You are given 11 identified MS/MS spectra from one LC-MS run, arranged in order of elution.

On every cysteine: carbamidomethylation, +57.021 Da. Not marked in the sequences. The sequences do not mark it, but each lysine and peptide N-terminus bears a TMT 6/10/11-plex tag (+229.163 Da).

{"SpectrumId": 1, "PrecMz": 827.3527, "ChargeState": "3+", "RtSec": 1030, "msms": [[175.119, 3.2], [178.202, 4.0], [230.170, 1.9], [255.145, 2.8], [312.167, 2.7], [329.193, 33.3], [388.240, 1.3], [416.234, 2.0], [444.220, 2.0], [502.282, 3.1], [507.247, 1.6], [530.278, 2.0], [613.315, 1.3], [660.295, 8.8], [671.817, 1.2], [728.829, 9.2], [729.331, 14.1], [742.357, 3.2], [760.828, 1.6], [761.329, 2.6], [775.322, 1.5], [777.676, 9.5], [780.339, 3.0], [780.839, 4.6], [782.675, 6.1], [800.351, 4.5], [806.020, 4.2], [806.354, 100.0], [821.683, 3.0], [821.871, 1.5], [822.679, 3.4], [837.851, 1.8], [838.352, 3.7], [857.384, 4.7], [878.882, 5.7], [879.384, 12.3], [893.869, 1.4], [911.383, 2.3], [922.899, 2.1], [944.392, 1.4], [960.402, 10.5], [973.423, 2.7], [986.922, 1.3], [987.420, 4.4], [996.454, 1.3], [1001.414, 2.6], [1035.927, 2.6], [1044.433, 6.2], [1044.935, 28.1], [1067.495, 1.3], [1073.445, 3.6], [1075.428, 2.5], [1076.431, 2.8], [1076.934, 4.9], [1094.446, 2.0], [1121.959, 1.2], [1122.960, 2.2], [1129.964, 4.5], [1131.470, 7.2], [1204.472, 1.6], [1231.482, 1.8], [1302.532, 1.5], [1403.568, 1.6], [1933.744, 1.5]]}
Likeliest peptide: GENM[+15.9949]EDRAQEDGQDSEDGPR
Certainty: 99%
What each peak is: y1 (175.119); y3 (329.193); y4 (444.220); y6 (660.295); y7 (775.322); y9 (960.402); y10 (1075.428); y11 (1204.472); y13 (1403.568); y14^2 (780.339); y15^2 (837.851); b2 (416.234); b3 (530.278); b5 (806.354); b11^2 (760.828); b17^2 (1076.431); y2-NH3 (255.145); y3-NH3 (312.167); y17-NH3 (1933.744); b4-CH4SO (613.315); b5-CH4SO (742.357); b6-CH4SO (857.384); a2 (388.240); a3 (502.282); parent-CH4SO^3 (806.020); parent-NH3^3 (821.683); intact tag (230.170); b11^2 M+1 (761.329); y14^2 M+1 (780.839); b17^2 M+1 (1076.934)

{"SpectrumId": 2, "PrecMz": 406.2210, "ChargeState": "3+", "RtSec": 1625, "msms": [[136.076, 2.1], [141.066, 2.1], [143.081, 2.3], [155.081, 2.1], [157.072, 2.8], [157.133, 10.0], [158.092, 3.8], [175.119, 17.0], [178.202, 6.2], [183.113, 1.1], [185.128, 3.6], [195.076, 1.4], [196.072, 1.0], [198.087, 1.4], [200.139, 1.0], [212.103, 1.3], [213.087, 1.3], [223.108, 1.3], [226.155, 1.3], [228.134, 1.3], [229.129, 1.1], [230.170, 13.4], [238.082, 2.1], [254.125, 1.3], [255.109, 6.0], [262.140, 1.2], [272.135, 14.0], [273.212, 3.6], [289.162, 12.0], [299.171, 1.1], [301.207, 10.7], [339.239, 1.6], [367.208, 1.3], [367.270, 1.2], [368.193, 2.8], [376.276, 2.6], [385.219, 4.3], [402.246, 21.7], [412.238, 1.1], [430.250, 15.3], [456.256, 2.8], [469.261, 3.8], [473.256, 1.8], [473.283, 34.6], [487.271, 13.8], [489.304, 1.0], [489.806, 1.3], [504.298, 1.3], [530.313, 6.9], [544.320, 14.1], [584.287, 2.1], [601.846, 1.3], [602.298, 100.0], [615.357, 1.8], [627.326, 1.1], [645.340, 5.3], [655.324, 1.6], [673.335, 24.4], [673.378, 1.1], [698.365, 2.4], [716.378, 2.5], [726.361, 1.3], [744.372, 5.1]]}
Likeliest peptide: AEGDAAALNR
Certainty: 99%
What each peak is: y1 (175.119); y2 (289.162); y3 (402.246); y4 (473.283); y5 (544.320); y6 (615.357); b1 (301.207); b2 (430.250); b3 (487.271); b4 (602.298); b5 (673.335); b6 (744.372); y1-NH3 (158.092); y2-NH3 (272.135); y3-NH3 (385.219); y4-NH3 (456.256); b2-H2O (412.238); b3-H2O (469.261); b4-H2O (584.287); b5-H2O (655.324); b6-H2O (726.361); a1 (273.212); a5 (645.340); a6 (716.378); int AA (143.081); int AL-CO (157.133); int AL (185.128); int LN-CO (200.139); int LN (228.134); int ALN (299.171); intact tag (230.170)

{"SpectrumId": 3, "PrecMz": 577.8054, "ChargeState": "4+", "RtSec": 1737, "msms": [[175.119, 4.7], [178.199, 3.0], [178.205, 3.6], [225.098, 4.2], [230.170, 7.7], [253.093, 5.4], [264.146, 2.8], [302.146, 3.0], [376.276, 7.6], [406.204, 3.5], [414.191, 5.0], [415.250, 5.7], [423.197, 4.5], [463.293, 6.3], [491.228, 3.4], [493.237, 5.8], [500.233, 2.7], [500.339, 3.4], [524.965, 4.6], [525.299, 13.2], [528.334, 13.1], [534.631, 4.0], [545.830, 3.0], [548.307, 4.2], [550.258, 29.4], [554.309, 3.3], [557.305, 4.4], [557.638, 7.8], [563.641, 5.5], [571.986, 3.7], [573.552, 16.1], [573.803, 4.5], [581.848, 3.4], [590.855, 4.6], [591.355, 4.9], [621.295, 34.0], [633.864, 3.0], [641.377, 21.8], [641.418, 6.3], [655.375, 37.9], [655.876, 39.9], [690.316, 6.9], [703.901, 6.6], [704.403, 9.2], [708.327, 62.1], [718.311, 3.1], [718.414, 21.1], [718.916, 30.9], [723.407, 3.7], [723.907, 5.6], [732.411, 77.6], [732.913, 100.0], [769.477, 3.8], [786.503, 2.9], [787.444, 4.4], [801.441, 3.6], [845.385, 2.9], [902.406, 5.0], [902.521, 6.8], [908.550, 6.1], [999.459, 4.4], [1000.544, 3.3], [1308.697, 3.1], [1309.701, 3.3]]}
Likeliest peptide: GAGLLQRPGTEPGHSAGSSGSR
Certainty: 99%
What each peak is: y1 (175.119); y4 (406.204); y5 (493.237); y6 (550.258); y7 (621.295); y8 (708.327); y9 (845.385); y9^2 (423.197); y10 (902.406); y11 (999.459); y11^2 (500.233); b3 (415.250); b4 (528.334); b5 (641.418); b6 (769.477); b7^2 (463.293); b10^2 (590.855); b11^2 (655.375); b12^2 (703.901); b13^2 (732.411); y3-NH3 (302.146); y8-H2O (690.316); y9-H2O^2 (414.191); y11-H2O^2 (491.228); b7-NH3 (908.550); b10-H2O^2 (581.848); b13-H2O^2 (723.407); a4 (500.339); parent-NH3^4 (573.552); int HS (225.098); intact tag (230.170); parent-NH3^4 M+1 (573.803); b10^2 M+1 (591.355); b11^2 M+1 (655.876); b12^2 M+1 (704.403); b13-H2O^2 M+1 (723.907); b13^2 M+1 (732.913)

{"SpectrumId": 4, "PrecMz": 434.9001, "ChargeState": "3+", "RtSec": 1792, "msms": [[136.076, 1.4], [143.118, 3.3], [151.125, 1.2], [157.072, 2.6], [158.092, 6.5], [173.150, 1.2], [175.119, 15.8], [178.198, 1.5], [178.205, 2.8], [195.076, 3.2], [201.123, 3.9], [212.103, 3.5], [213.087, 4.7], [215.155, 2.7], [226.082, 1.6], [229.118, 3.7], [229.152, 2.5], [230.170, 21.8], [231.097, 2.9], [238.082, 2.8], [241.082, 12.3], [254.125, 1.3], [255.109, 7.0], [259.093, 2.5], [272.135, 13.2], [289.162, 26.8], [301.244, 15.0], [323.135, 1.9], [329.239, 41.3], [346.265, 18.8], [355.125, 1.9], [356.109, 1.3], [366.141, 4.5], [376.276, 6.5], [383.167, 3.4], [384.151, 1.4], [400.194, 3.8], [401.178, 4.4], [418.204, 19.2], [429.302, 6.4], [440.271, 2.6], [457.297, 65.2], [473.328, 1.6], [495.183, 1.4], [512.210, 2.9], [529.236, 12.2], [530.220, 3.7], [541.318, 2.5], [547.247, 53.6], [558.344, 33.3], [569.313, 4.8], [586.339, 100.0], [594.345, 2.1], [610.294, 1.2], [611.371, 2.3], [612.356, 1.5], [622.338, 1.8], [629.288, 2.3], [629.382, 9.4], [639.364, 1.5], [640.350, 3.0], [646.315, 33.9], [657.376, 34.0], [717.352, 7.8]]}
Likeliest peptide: VQEAVEENR
Certainty: 99%
What each peak is: y1 (175.119); y2 (289.162); y3 (418.204); y4 (547.247); y5 (646.315); y6 (717.352); b1 (329.239); b2 (457.297); b3 (586.339); b4 (657.376); y1-NH3 (158.092); y2-NH3 (272.135); y3-H2O (400.194); y3-NH3 (401.178); y4-H2O (529.236); y4-NH3 (530.220); y5-NH3 (629.288); b2-NH3 (440.271); b3-NH3 (569.313); b4-H2O (639.364); b4-NH3 (640.350); a1 (301.244); a2 (429.302); a3 (558.344); a4 (629.382); int VE-CO (201.123); int VE (229.118); int EE-CO (231.097); int EE-H2O (241.082); int EE (259.093); intact tag (230.170)

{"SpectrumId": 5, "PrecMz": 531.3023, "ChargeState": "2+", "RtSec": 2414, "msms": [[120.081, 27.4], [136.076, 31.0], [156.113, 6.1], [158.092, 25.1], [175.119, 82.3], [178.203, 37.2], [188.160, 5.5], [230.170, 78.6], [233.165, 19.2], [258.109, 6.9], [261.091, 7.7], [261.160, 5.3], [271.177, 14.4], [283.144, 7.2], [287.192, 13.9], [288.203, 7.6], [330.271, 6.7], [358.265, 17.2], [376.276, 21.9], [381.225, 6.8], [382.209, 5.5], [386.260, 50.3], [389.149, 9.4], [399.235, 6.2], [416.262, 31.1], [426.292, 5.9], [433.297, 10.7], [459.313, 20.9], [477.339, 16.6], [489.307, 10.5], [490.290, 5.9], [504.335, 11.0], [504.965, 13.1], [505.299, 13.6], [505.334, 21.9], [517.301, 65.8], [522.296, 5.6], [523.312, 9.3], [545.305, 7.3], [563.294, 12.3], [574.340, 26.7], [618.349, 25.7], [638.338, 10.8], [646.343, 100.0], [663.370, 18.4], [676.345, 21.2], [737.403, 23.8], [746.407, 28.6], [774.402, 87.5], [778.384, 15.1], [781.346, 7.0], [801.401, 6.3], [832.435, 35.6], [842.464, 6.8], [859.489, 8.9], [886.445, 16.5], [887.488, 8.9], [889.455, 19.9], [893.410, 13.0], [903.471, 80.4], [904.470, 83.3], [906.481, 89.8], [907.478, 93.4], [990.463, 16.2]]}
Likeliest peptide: GVMEQLR
Certainty: 99%
What each peak is: y1 (175.119); y2 (288.203); y3 (416.262); y4 (545.305); y5 (676.345); b1 (287.192); b2 (386.260); b3 (517.301); b4 (646.343); b5 (774.402); b6 (887.488); y1-NH3 (158.092); y2-NH3 (271.177); y3-NH3 (399.235); a2 (358.265); a3 (489.307); a4 (618.349); a5 (746.407); a6 (859.489); parent-H2O^2 (522.296); int MEQ (389.149); intact tag (230.170)

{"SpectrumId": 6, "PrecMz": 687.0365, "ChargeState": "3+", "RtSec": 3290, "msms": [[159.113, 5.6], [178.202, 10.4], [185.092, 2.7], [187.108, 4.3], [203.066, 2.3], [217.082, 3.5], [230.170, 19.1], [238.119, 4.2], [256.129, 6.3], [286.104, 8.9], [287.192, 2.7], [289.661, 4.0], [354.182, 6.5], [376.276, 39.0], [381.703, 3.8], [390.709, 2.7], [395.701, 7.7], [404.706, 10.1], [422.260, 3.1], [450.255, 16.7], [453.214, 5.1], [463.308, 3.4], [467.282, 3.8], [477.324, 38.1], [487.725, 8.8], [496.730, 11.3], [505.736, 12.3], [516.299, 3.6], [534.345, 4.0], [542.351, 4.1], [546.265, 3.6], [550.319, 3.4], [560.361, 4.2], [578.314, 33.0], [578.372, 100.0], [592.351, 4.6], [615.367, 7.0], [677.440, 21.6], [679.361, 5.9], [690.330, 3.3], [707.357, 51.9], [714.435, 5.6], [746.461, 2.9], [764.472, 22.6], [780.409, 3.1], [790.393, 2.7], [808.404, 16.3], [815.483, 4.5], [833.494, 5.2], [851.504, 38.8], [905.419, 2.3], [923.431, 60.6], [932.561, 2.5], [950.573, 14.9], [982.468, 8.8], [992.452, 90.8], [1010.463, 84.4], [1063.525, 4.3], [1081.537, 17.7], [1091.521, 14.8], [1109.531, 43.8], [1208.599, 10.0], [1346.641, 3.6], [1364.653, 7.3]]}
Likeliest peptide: GYQETDSVVSSVTTK
Certainty: 99%
What each peak is: y1 (376.276); y2 (477.324); y3 (578.372); y4 (677.440); y5 (764.472); y6 (851.504); y7 (950.573); b1 (287.192); b2 (450.255); b3 (578.314); b4 (707.357); b5 (808.404); b6 (923.431); b7 (1010.463); b8 (1109.531); b9 (1208.599); y3-H2O (560.361); y5-H2O (746.461); y6-H2O (833.494); y7-H2O (932.561); y7-NH3^2 (467.282); b4-NH3 (690.330); b5-H2O (790.393); b6-H2O (905.419); b7-H2O (992.452); b8-H2O (1091.521); b11-H2O (1364.653); a2 (422.260); a3 (550.319); a4 (679.361); a5 (780.409); a7 (982.468); a8 (1081.537); int SV-CO (159.113); int SV (187.108); int DS (203.066); int TD (217.082); intact tag (230.170)

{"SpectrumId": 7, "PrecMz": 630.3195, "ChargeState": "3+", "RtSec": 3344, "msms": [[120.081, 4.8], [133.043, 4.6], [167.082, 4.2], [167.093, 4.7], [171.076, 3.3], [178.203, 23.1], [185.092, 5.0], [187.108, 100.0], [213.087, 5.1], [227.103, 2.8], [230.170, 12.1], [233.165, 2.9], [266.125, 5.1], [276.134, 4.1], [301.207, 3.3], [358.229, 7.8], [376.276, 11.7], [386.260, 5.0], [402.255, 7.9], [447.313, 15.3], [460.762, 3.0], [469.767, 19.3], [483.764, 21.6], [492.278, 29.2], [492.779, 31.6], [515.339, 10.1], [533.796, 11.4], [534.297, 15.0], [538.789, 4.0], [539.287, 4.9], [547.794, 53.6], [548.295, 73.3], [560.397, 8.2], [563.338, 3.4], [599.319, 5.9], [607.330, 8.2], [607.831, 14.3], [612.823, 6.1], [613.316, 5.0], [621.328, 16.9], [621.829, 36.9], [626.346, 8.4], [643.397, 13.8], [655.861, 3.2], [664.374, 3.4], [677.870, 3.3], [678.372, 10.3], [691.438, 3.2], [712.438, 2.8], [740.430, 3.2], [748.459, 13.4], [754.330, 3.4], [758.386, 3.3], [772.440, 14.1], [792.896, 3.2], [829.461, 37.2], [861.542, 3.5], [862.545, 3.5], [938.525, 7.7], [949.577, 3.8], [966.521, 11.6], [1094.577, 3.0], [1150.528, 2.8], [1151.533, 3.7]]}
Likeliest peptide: ATLQEGHQFLCSTPA
Certainty: 99%
What each peak is: y2 (187.108); b1 (301.207); b2 (402.255); b3 (515.339); b4 (643.397); b5 (772.440); b6 (829.461); b7 (966.521); b7^2 (483.764); b8 (1094.577); b8^2 (547.794); b9^2 (621.328); b10^2 (677.870); b8-H2O^2 (538.789); a7 (938.525); int HQ (266.125); int QF (276.134); Imm-F (120.081); Imm-C(cam) (133.043); intact tag (230.170); b8-H2O^2 M+1 (539.287); b8^2 M+1 (548.295)

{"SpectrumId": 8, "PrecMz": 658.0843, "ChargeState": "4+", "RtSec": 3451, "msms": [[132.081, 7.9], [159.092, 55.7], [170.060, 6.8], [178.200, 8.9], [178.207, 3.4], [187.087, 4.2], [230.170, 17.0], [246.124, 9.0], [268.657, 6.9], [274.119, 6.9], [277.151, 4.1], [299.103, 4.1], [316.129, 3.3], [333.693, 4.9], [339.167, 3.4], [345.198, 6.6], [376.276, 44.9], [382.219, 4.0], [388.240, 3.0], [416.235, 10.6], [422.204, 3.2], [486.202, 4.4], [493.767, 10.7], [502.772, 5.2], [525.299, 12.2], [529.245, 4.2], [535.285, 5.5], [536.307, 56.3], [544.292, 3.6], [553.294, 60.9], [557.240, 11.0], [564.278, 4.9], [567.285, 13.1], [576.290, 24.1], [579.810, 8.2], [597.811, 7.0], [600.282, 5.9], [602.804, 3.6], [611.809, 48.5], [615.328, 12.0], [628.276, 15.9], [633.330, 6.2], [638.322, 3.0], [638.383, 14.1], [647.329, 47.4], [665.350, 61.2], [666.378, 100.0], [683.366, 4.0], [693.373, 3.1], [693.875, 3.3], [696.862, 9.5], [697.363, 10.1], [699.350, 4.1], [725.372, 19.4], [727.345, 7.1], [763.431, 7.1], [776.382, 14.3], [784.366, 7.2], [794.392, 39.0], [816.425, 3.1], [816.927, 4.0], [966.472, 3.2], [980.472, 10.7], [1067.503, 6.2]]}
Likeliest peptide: DAHLPPGSM[+15.9949]AAVGLSWEECK
Certainty: 99%
What each peak is: y1 (376.276); y2 (536.307); y2^2 (268.657); y3 (665.350); y4 (794.392); y5 (980.472); y6 (1067.503); b1 (345.198); b2 (416.235); b3 (553.294); b3^2 (277.151); b4 (666.378); b4^2 (333.693); b5 (763.431); b5^2 (382.219); b8^2 (502.772); b9^2 (576.290); b10^2 (611.809); b11^2 (647.329); b12^2 (696.862); b13^2 (725.372); y4-H2O (776.382); b3-H2O (535.285); b8-H2O^2 (493.767); b9-H2O^2 (567.285); b10-H2O^2 (602.804); b11-H2O^2 (638.322); b15-H2O^2 (816.425); a2 (388.240); a3 (525.299); a4 (638.383); int SW-CO (246.124); int SW (274.119); int WE (316.129); int PPGS (339.167); int PPGSM[+15.9949] (486.202); int PPGSM[+15.9949]A (557.240); Imm-W (159.092); intact tag (230.170); b12^2 M+1 (697.363); b15-H2O^2 M+1 (816.927)

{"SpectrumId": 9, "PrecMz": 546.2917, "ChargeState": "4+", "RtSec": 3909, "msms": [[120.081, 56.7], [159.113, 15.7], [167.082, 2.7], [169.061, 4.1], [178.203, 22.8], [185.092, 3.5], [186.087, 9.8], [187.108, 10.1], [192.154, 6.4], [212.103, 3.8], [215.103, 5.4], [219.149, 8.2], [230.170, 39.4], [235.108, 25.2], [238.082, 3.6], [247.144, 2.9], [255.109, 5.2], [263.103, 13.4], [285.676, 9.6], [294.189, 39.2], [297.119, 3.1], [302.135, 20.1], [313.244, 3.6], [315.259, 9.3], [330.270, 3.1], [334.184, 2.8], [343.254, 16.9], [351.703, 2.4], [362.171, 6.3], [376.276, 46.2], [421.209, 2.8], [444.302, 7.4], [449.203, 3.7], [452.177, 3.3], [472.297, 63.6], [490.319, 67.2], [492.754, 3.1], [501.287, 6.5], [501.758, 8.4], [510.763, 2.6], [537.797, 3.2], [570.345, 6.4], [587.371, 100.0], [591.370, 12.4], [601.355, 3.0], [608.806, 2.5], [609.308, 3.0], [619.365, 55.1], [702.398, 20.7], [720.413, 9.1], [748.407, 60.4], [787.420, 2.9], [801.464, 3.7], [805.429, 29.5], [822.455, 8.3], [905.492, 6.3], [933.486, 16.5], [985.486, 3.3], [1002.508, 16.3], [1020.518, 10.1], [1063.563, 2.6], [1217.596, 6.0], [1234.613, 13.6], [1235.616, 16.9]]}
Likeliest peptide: IEFEGQSVDFVDPNK
Certainty: 99%
What each peak is: y1 (376.276); y2 (490.319); y3 (587.371); y3^2 (294.189); y4 (702.398); y4^2 (351.703); y5 (801.464); y7 (1063.563); b1 (343.254); b2 (472.297); b3 (619.365); b4 (748.407); b5 (805.429); b6 (933.486); b7 (1020.518); b9 (1234.613); y3-NH3 (570.345); y3-NH3^2 (285.676); b3-H2O (601.355); b5-H2O (787.420); b7-H2O (1002.508); b9-NH3 (1217.596); a1 (315.259); a2 (444.302); a3 (591.370); a4 (720.413); a6 (905.492); int SV-CO (159.113); int GQ (186.087); int SV (187.108); int PN (212.103); int VD (215.103); int FV-CO (219.149); int DF-CO (235.108); int FV (247.144); int DF (263.103); int SVD (302.135); int VDF (362.171); int SVDF (449.203); Imm-F (120.081); intact tag (230.170); b9 M+1 (1235.616)

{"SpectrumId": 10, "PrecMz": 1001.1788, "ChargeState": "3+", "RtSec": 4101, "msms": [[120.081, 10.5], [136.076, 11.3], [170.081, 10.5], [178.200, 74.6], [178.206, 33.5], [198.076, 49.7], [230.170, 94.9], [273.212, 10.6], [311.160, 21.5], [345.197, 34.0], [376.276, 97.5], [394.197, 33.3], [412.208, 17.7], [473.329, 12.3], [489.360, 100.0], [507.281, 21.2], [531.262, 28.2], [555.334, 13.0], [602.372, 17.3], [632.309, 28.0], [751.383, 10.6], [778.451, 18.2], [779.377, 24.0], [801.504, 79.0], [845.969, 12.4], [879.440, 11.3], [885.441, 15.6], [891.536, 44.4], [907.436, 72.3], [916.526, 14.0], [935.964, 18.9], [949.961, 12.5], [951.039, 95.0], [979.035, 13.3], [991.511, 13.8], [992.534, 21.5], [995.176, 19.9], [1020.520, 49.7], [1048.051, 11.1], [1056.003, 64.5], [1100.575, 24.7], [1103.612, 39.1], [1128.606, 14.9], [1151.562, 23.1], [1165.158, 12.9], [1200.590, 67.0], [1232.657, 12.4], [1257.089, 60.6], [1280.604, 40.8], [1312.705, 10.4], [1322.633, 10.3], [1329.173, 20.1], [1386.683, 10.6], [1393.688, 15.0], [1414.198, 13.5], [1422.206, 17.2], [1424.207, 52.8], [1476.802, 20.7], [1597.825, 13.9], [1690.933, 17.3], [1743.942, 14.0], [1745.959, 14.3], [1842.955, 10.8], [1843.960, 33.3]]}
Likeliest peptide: DGETFQLMELYGREPDLSSDIK
Certainty: 99%
What each peak is: y1 (376.276); y2 (489.360); y5 (778.451); y6 (891.536); y8 (1103.612); y9 (1232.657); y15^2 (991.511); y16^2 (1048.051); y21^2 (1329.173); b1 (345.197); b3 (531.262); b4 (632.309); b5 (779.377); b6 (907.436); b7 (1020.520); b8 (1151.562); b9 (1280.604); b10 (1393.688); b13^2 (885.441); b14^2 (949.961); b16^2 (1056.003); b20^2 (1257.089); a5 (751.383); a6 (879.440); parent-H2O^3 (995.176); Imm-F (120.081); Imm-Y (136.076); intact tag (230.170)

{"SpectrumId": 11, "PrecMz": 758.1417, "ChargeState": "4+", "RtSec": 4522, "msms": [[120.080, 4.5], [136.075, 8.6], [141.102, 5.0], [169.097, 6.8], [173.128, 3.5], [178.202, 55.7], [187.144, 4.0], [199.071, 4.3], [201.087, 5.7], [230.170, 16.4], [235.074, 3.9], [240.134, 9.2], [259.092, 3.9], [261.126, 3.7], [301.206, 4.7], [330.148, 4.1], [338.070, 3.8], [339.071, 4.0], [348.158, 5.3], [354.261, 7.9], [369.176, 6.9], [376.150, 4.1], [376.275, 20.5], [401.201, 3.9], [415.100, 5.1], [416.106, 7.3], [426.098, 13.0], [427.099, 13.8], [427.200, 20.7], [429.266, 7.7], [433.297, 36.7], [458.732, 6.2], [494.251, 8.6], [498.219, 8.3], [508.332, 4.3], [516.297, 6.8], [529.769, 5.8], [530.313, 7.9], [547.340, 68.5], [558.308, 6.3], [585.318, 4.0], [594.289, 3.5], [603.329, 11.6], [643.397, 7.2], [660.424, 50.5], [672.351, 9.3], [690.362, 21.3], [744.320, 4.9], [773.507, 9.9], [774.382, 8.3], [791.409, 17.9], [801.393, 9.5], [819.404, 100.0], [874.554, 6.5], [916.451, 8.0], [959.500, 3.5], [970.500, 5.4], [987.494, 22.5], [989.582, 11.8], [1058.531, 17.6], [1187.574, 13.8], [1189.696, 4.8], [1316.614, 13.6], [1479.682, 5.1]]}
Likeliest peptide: AQSSSEPAAEEYTLM[+15.9949]SIDTIINGK
Certainty: 99%
What each peak is: y1 (376.275); y2 (433.297); y3 (547.340); y4 (660.424); y5 (773.507); y6 (874.554); y7 (989.582); y9 (1189.696); b1 (301.206); b2 (429.266); b3 (516.297); b4 (603.329); b5 (690.362); b6 (819.404); b7 (916.451); b8 (987.494); b9 (1058.531); b10 (1187.574); b11 (1316.614); b12 (1479.682); y3-NH3 (530.313); y4-NH3 (643.397); b4-H2O (585.318); b5-H2O (672.351); b6-H2O (801.393); a6 (791.409); a8 (959.500); int PA-CO (141.102); int PA (169.097); int AE (201.087); int M[+15.9949]S (235.074); int PAA (240.134); int EE (259.092); int LM[+15.9949] (261.126); int LM[+15.9949]S-H2O (330.148); int LM[+15.9949]S (348.158); int EPAA (369.176); int PAAEE (498.219); Imm-Y (136.075); intact tag (230.170)

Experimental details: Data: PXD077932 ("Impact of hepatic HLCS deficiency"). Origin (species): Mus musculus. The sample was digested using trypsin. Note that the data were acquired on Orbitrap Fusion Lumos with HCD fragmentation.